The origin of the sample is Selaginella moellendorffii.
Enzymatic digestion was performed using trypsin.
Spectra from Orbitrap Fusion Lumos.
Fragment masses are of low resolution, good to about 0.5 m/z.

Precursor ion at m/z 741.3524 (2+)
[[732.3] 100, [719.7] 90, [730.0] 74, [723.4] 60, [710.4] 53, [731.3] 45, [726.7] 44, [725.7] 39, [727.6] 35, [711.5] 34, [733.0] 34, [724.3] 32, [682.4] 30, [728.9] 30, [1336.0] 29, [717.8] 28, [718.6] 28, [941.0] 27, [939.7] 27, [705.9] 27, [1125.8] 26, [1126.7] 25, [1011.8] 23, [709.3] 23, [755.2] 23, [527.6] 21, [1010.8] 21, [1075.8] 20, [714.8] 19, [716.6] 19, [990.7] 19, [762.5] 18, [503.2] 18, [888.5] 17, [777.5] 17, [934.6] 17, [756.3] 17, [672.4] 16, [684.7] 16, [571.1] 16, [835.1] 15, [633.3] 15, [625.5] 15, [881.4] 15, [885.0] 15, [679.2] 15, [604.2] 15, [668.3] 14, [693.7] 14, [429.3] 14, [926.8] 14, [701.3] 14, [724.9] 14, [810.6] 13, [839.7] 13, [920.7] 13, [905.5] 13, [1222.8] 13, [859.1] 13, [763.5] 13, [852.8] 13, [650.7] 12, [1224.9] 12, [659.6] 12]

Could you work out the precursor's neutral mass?
The value is 1480.690 Da, the product of (m/z − 1.00728) and 2.

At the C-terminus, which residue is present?
Lysine, symbol K.

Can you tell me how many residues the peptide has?
The peptide has 13 residues.

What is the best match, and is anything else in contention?
GAEVDAEQM(+15.99)QFLK
Assignment confidence: 99%

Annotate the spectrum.
682.4 is y5, 810.6 is y6, 939.7 is y7, 1010.8 is y8, 1125.8 is y9, 1224.9 is y10, 672.4 is b7, 1222.8 is b11, 732.3 is p-H2O++

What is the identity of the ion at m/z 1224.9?
The identity of the m/z 1224.9 peak is y10: the last 10 residues (VDAEQMQFLK), charge 1+.

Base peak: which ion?
m/z: 732.3 | Ion: p-H2O++ | Description: the whole peptide after loss of water

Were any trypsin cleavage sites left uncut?
Zero missed sites.

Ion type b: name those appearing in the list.
b7 and b11.